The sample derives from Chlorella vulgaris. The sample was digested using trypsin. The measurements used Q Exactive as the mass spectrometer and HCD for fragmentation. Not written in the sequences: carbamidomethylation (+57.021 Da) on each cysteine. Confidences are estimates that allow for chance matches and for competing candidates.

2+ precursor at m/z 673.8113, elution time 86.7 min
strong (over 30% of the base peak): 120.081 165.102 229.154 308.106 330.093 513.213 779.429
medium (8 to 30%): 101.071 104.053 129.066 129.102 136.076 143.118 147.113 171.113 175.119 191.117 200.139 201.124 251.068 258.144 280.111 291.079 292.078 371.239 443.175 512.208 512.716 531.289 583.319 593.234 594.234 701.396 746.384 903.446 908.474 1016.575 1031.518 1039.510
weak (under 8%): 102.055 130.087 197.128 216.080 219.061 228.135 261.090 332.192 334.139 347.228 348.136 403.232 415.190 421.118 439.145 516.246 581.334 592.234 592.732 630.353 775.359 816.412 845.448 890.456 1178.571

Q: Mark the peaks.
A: 147.113 = y1; 347.228 = y3; 581.334 = y5; 779.429 = y7; 908.474 = y8; 1039.510 = y9; 308.106 = b2; 439.145 = b3; 129.102 = y1-H2O; 130.087 = y1-NH3; 229.154 = y2-NH3; 890.456 = y8-H2O; 280.111 = a2; 421.118 = CME internal; 102.055 = Imm-E; 104.053 = Imm-M; 120.081 = Imm-F

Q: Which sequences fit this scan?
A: FCMEPTSFTVK (99%)

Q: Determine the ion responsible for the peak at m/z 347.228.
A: Ion: y3. m/z: 347.228. Corresponds to the last 3 residues (TVK), charge 1+.

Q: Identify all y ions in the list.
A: y1, y3, y5, y7, y8 and y9.

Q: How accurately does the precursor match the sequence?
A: +2.5 ppm, based on a calculated m/z of 673.8096.